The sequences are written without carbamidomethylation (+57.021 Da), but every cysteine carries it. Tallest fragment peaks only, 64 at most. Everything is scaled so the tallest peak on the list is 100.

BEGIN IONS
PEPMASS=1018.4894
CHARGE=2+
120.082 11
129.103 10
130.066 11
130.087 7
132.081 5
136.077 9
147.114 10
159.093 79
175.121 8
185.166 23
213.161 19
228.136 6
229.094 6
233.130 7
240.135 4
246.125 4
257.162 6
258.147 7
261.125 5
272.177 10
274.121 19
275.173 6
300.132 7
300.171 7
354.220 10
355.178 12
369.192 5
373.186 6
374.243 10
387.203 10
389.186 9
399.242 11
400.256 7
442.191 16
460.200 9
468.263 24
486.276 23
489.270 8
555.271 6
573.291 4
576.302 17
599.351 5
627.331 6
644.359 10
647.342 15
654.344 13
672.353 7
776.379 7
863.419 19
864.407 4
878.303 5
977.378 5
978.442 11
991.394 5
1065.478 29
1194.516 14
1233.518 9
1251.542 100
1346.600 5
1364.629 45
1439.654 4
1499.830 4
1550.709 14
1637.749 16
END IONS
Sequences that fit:
- VLWSWIGESDSEASDVQK: confident, 99%
Mods: none | Chemical formula: C90H134N22O32 | Precursor mass error: +5.3 ppm | Intensity explained: 78% | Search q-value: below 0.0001 | Residues whose order the peaks leave open: V1-L2
Fragment matches: 147.114: y1 | 275.173: y2 | 374.243: y3 | 489.270: y4 | 576.302: y5 | 647.342: y6 | 776.379: y7 | 863.419: y8 | 978.442: y9 | 1065.478: y10 | 1194.516: y11 | 1251.542: y12 | 1364.629: y13 | 1550.709: y14 | 1637.749: y15 | 213.161: b2 | 399.242: b3 | 486.276: b4 | 672.353: b5 | 129.103: y1-H2O | 130.087: y1-NH3 | 257.162: y2-H2O | 258.147: y2-NH3 | 468.263: b4-H2O | 654.344: b5-H2O | 185.166: a2 | 644.359: a5 | 228.136: int VQ | 246.125: int WS-CO | 272.177: int LW-CO | 274.121: int WS | 300.171: int LW | 369.192: int LWS-H2O | 387.203: int LWS | 442.191: int WSW-H2O | 460.200: int WSW | 159.093: immonium W

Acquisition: In terms of species, the sample is from Arabidopsis thaliana. The sample: strain: Col-0; genotype: wild type; material: seedlings (cotyledons); treatment: lincomycin; time: 6 days after sowing; extract: soluble protein fraction. The digest was prepared with trypsin. Which instrument? Q Exactive.